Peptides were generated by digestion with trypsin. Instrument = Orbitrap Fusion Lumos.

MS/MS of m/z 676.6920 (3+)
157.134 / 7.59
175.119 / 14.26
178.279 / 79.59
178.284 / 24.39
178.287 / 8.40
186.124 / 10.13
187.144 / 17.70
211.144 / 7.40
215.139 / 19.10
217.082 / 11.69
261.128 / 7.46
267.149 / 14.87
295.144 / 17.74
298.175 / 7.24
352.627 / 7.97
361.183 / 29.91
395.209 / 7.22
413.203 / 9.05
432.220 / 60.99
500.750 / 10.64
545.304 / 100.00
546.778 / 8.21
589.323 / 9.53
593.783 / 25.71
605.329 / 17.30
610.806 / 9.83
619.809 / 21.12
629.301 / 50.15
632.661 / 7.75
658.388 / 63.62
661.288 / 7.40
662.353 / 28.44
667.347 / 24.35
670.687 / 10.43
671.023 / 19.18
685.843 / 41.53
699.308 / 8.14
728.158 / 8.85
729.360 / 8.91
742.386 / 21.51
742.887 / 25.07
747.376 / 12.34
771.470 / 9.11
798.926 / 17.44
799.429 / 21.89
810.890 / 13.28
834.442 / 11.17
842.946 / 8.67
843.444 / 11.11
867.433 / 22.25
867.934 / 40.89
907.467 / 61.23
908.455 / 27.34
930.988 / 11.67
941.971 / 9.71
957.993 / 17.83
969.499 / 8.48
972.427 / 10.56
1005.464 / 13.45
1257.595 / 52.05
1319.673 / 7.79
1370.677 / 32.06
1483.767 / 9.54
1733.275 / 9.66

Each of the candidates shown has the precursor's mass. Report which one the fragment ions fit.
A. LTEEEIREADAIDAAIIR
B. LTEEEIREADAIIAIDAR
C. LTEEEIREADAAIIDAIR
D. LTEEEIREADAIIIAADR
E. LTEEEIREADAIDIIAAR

D, that is, LTEEEIREADAIIIAADR. Matched ions (b and y): 13 for A, 18 for B, 10 for C, 20 for D and 13 for E.

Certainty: 99%
Peaks accounted for:
mz,ion
175.119,y1+
361.183,y3+
432.220,y4+
545.304,y5+
658.388,y6+
771.470,y7+
842.946,y15++
907.467,y16++
957.993,y17++
215.139,b2+
500.750,b8++
593.783,b10++
1257.595,b11+
629.301,b11++
1370.677,b12+
685.843,b12++
1483.767,b13+
742.386,b13++
798.926,b14++
834.442,b15++
187.144,a2+
670.687,p-H2O+++
671.023,p-NH3+++
742.887,b13++ M+1
799.429,b14++ M+1
843.444,y15++ M+1